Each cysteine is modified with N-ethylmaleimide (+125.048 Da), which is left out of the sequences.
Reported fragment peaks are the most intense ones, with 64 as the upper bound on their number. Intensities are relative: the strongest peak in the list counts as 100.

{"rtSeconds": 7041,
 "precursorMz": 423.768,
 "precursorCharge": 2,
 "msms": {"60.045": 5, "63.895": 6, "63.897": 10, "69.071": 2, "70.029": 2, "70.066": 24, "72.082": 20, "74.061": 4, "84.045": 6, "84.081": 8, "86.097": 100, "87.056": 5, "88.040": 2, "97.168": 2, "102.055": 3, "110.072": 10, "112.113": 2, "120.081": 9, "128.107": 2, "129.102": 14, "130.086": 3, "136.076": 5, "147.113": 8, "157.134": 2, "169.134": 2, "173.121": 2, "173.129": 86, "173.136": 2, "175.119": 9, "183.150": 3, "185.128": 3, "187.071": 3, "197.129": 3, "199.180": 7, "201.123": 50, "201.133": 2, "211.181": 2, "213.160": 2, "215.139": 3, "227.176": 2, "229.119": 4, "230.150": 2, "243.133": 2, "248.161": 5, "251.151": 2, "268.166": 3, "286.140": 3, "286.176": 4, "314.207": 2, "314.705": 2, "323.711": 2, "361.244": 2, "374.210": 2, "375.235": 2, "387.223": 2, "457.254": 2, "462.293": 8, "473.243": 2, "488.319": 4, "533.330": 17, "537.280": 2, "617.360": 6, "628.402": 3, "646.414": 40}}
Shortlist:
  SLLATLTK: 99%
Monoisotopic mass: 845.5222 Da
Share of listed intensity explained: 70%
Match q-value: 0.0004
Source protein: HEAT repeat-containing protein 1 homolog (Heatr1, Q9VM75)
Explained peaks: a1 60.045, imm. T 74.061, imm. K-17 84.081, imm. L/I 86.097, y1-18 129.102, y1-17 130.086, y1 147.113, int(LA-28) 157.134, a2 173.129, int(LA) 185.128, int(TL-18) 197.129, int(LL-28) 199.180, b2 201.123, int(TL) 215.139, int(LL) 227.176, y2-18 230.150, y2 248.161, int(LAT-18) 268.166, int(LAT) 286.176, b3 314.207, y6-18^2 314.705, y6^2 323.711, y3 361.244, int(ATLT) 387.223, y4 462.293, y5 533.330, y6-18 628.402, y6 646.414

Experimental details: The sample was obtained from Drosophila melanogaster. Recorded for this sample: strain: S2R+; material: cells; genotype: control knockdown (lacZ dsRNA). The digestion used trypsin. Acquisition: HCD on Q Exactive Plus.